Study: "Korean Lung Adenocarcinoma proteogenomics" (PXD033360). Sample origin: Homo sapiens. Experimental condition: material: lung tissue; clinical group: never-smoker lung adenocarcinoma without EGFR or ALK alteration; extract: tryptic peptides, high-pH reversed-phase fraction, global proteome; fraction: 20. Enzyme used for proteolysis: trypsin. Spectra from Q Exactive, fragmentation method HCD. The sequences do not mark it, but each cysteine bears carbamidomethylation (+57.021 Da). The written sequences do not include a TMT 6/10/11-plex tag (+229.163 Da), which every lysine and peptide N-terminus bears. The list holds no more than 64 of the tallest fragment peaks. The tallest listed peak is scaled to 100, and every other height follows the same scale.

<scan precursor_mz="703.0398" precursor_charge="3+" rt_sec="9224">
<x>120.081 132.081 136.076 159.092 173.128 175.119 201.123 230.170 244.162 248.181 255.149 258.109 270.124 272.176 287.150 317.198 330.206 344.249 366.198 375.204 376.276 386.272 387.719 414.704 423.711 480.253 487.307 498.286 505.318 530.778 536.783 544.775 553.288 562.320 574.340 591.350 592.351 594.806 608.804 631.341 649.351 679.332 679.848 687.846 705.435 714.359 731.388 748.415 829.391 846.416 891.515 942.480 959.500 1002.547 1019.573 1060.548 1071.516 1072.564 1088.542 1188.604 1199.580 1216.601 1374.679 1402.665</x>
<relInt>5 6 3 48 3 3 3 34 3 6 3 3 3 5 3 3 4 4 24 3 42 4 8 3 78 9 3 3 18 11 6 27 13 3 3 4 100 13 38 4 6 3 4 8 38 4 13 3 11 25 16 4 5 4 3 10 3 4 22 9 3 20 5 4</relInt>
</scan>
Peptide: RETDDLEQWISEK 99%
Modified residues: only the fixed ones
Molecular formula: C86[13C]8H149N21[15N]2O31
Calculated mass: 2106.0999 Da
Explained intensity: 81%
Bonds covered: 10 of 12
Protein: Spectrin beta chain, erythrocytic (SPTB, P11277)
Protein positions: 1697-1709
Taxon: Homo sapiens
Fragment assignments: 592.35: y3, 423.71: b5^2, 159.09: immonium W, 376.28: y1, 608.80: b8^2, 705.44: y4, 230.17: cleaved tag, 544.78: b7^2, 846.42: b5, 366.20: b4^2, 1088.54: b7, 1216.60: b8, 505.32: y2, 891.52: y5, 731.39: b4, 829.39: b5-NH3, 1060.55: a7, 480.25: b6^2, 1188.60: a8, 959.50: b6, 942.48: b6-NH3, 1002.55: y6-NH3, 714.36: b4-NH3, 386.27: b1, 1071.52: b7-NH3, 574.34: y3-H2O, 1199.58: b8-NH3, 173.13: int IS-CO, 498.29: b2-NH3, 487.31: y2-H2O, 201.12: int IS, 414.70: b5-H2O^2, 1019.57: y6, 258.11: int EQ